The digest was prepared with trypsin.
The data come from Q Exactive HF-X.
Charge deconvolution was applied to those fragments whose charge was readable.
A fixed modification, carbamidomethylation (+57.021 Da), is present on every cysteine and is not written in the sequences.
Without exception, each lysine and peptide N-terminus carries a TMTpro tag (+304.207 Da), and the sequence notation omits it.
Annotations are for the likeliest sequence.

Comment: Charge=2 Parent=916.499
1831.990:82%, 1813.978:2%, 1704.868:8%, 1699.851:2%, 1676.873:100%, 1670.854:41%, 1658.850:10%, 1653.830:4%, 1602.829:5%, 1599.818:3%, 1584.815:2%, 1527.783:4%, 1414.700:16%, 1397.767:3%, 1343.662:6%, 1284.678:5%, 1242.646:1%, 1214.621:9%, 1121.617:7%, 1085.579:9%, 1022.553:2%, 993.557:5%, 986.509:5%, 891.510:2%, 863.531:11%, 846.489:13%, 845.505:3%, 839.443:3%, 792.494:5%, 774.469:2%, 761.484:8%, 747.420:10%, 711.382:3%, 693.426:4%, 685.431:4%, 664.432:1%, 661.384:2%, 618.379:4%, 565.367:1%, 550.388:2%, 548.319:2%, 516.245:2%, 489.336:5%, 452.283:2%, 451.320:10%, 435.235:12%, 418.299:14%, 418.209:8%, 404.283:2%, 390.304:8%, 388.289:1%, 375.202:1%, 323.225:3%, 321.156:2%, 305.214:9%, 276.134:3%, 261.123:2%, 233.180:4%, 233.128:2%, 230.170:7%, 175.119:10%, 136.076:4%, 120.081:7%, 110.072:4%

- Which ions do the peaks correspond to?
  p 1831.990
y11 1414.700
b1 418.299
b5 846.489
y3 435.235
b4 747.420
y1 175.119
whole tag 305.214
y8 1085.579
y9 1214.621
y3-NH3 418.209
a1 390.304
b7 1121.617
F immonium 120.081
y10 1343.662
b6 993.557
y7 986.509
b2 489.336
b8 1284.678
b3 618.379
Y immonium 136.076
y5 711.382
y6 839.443
b9 1397.767
y4 548.319
y2-NH3 321.156
internal-VFQ 375.202

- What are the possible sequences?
  LAEEVFQYIPYR [99%]